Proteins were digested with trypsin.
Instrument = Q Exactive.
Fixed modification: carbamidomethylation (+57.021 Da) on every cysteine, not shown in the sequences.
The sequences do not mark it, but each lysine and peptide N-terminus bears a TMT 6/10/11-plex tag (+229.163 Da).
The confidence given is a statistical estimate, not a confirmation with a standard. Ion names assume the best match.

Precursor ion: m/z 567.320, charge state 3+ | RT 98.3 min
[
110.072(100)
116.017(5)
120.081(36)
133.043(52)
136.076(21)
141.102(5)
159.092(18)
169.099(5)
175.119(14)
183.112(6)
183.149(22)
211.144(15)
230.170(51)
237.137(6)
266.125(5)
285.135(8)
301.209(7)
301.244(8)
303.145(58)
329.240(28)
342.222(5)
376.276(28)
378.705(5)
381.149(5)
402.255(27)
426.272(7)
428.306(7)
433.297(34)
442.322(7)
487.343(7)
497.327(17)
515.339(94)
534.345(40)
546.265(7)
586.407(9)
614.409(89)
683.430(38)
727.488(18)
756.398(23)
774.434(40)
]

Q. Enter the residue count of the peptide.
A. 14 residues in total.

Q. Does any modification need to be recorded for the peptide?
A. No.

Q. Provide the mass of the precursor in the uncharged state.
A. 1698.938 Da, where the mass equals 3 times (m/z − 1.00728).

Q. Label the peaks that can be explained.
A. y2 303.145 | y5 546.265 | y7 756.398 | y7++ 378.705 | b1 301.209 | b2 402.255 | b3 515.339 | b4 614.409 | b5 774.434 | y2-H2O 285.135 | b3-H2O 497.327 | a3 487.343 | internal AP-CO 141.102 | internal AP 169.099 | internal PL-CO 183.149 | internal PL 211.144 | internal VH 237.137 | imm H 110.072 | imm F 120.081 | imm C(cam) 133.043 | cleaved tag 230.170

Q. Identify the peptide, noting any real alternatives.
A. ATLVCVAPLSGVHF (confident, 99%)

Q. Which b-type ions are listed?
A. b1, b2, b3, b4 and b5.

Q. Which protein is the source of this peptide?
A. Ig-like domain-containing protein (A1BG, A0ABI8APP3), residues 232 to 245.

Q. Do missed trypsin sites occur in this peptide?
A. Zero missed sites.

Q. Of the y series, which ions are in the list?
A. y2, y5 and y7.